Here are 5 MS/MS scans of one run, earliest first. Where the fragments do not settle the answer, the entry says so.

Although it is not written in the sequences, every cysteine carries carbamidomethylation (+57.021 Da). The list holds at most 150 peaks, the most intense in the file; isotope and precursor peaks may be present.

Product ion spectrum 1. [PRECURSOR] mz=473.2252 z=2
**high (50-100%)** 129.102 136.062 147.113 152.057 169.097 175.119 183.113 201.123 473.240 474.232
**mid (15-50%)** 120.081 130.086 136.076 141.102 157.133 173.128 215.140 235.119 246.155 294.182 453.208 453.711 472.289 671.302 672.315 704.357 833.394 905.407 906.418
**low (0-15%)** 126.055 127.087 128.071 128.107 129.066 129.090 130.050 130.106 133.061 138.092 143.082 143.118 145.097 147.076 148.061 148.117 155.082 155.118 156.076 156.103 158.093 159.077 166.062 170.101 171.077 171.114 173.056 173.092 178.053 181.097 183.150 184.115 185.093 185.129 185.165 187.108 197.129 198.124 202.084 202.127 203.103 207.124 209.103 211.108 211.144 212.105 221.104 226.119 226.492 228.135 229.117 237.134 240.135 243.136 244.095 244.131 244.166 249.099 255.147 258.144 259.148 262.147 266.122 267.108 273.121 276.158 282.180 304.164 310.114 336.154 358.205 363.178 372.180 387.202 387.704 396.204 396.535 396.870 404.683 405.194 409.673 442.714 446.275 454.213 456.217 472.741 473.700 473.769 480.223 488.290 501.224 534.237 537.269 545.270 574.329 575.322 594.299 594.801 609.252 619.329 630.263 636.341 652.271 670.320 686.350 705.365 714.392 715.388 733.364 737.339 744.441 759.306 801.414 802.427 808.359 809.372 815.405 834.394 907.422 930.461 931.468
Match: [Carbamyl]-EHVNEFK
How sure: very low, 30%
Competing matches: none of these (medium, 70%)
What each peak is: y1 at 147.113, y2 at 294.182, y4 at 537.269, y5 at 636.341, y6++ at 387.202, b1 at 173.056, b2 at 310.114, b5 at 652.271, y1-H2O at 129.102, y1-NH3 at 130.086, imm(F) at 120.081, y1-H2O isotope at 130.106, y1 isotope at 148.117, y6++ isotope at 387.704

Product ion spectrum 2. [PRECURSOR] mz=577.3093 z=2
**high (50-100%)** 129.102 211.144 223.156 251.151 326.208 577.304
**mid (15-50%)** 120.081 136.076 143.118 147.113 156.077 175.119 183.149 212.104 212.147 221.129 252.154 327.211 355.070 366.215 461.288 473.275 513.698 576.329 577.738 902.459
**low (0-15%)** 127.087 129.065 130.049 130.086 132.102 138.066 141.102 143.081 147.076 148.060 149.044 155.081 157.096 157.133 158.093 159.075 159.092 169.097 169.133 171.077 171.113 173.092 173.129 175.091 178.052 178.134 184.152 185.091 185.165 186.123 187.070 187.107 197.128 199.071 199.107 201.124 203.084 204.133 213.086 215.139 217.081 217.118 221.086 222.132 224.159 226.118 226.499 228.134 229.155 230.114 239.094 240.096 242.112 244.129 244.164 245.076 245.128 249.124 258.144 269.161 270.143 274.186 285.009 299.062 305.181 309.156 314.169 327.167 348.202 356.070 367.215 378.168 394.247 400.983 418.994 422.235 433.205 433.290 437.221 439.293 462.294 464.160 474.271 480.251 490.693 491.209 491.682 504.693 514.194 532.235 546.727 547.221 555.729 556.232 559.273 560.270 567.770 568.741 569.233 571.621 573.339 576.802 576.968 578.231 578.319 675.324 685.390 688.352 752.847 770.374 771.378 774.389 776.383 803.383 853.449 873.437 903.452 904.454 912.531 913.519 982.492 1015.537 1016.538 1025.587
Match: HLVDDGLEVR picked at isotope +1
How sure: high, 99%
What each peak is: y1 at 175.119, y2 at 274.186, y5 at 573.339, y6 at 688.352, y7 at 803.383, y8 at 902.459, y9 at 1015.537, b2 at 251.151, y1-NH3 at 158.093, a2 at 223.156, prec++ at 576.802, a2 isotope at 224.159, b2 isotope at 252.154, prec++ isotope at 577.304, y9 isotope at 1016.538

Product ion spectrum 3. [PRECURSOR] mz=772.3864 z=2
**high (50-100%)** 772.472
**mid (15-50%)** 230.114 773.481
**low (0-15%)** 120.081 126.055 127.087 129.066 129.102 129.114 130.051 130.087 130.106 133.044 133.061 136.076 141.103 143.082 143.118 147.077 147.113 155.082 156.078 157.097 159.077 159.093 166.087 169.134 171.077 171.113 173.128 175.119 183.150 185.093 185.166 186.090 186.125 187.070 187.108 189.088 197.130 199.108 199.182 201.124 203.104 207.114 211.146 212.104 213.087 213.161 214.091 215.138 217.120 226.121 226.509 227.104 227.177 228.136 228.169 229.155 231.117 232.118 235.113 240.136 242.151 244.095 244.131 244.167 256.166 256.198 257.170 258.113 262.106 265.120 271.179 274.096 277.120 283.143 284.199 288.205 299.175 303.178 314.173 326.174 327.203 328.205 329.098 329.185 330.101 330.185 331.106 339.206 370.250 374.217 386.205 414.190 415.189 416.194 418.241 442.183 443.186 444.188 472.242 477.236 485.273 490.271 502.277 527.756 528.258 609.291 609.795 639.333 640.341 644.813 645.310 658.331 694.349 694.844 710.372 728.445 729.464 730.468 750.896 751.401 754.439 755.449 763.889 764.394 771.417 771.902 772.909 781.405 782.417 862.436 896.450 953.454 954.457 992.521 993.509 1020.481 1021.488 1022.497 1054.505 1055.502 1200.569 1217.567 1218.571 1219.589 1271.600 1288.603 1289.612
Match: [Carbamyl]-IVAYTGDAAHQAQR
How sure: medium, 80%
Competing matches: none of these (very low, 20%)
What each peak is: y1 at 175.119, y2 at 303.178, y3 at 374.217, y4 at 502.277, y5 at 639.333, y6 at 710.372, y7 at 781.405, y8 at 896.450, y9 at 953.454, y9++ at 477.236, y10 at 1054.505, y10++ at 527.756, y11 at 1217.567, y11++ at 609.291, y12 at 1288.603, y12++ at 644.813, y13++ at 694.349, b1 at 157.097, b2 at 256.166, b3 at 327.203, b4 at 490.271, y12-NH3 at 1271.600, a1 at 129.102, a2 at 228.169, internal AA at 143.082, internal VA-CO at 143.118, internal TG at 159.077, internal VA at 171.113, internal DA at 187.070, internal GDA at 244.095, internal YT at 265.120, imm(R) at 129.114, imm(Y) at 136.076, b2 isotope at 257.170, b3 isotope at 328.205, y10++ isotope at 528.258, y11++ isotope at 609.795, y5 isotope at 640.341, y12++ isotope at 645.310, y13++ isotope at 694.844, y9 isotope at 954.457, y10 isotope at 1055.502, y11 isotope at 1218.571, y12 isotope at 1289.612

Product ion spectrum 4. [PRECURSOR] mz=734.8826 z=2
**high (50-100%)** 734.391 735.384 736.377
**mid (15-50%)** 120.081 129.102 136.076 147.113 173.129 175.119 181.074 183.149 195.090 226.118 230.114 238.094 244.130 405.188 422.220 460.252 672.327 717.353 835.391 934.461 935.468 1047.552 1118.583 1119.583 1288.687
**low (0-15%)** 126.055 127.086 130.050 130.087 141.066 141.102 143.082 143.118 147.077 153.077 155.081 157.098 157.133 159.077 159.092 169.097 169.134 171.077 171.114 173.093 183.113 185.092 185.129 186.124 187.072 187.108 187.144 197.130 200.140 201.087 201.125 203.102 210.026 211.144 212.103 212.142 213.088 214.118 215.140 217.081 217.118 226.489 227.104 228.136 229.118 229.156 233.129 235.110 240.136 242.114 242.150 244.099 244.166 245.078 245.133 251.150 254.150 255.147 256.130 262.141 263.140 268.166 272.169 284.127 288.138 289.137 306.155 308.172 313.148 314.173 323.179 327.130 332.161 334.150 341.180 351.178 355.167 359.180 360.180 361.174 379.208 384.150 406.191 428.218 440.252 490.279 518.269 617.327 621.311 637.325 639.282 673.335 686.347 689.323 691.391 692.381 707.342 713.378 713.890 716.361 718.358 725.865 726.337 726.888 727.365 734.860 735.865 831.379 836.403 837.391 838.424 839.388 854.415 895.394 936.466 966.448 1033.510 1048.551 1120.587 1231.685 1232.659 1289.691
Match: [Carbamyl]-HGIAIVYPDTSPR
How sure: fairly high, 90%
What each peak is: y1 at 175.119, y2 at 272.169, y4 at 460.252, y6 at 672.327, y7 at 835.391, y8 at 934.461, y9 at 1047.552, y10 at 1118.583, y11 at 1231.685, y12 at 1288.687, b1 at 181.074, b2 at 238.094, b3 at 351.178, b4 at 422.220, y2-NH3 at 255.147, a1 at 153.077, a3 at 323.179, prec-H2O++ at 725.865, internal GIA at 242.150, imm(Y) at 136.076, y6 isotope at 673.335, y8 isotope at 935.468, y8 2nd isotope at 936.466, y9 isotope at 1048.551, y10 isotope at 1119.583, y10 2nd isotope at 1120.587, y12 isotope at 1289.691

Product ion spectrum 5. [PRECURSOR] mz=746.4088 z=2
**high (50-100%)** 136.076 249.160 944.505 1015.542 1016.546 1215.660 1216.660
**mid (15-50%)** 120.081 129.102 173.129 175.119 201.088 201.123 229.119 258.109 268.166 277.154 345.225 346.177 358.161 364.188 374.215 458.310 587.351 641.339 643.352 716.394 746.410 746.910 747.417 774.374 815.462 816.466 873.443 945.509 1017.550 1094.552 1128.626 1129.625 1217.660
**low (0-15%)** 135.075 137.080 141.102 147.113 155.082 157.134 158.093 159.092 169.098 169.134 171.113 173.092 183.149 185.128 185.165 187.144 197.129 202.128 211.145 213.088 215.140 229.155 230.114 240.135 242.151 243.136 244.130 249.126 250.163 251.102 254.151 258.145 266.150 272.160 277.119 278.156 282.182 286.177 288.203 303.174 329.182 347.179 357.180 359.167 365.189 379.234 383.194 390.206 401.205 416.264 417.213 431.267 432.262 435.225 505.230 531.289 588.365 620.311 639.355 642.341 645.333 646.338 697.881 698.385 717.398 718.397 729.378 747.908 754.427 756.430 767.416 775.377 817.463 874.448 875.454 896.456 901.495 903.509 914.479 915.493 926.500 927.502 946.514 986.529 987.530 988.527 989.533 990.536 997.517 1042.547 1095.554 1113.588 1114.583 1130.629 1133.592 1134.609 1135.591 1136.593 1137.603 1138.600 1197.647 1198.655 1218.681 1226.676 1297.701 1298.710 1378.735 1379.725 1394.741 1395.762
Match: PPALAQFQHVLDR
How sure: medium, 75%
Competing matches: none of these (very low, 25%)
What each peak is: y1 at 175.119, y5 at 639.355, y6 at 767.416, y7 at 914.479, y8 at 1042.547, y9 at 1113.588, y10 at 1226.676, y11 at 1297.701, y12 at 1394.741, y12++ at 697.881, b3 at 266.150, b4 at 379.234, y1-NH3 at 158.093, y7-H2O at 896.456, b5-H2O at 432.262, prec++ at 746.410, imm(F) at 120.081, y12++ isotope at 698.385, prec++ isotope at 746.910, prec++ 2nd isotope at 747.417, y9 isotope at 1114.583, y11 isotope at 1298.710

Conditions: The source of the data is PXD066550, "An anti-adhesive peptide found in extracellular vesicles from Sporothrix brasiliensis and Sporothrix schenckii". Sample origin: Sporothrix sp. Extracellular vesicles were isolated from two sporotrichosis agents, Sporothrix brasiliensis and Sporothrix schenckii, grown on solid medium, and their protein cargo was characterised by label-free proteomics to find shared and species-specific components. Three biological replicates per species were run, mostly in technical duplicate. Proteolysis: trypsin. The fragmentation method was HCD, and the measurements were made on Orbitrap Exploris 480.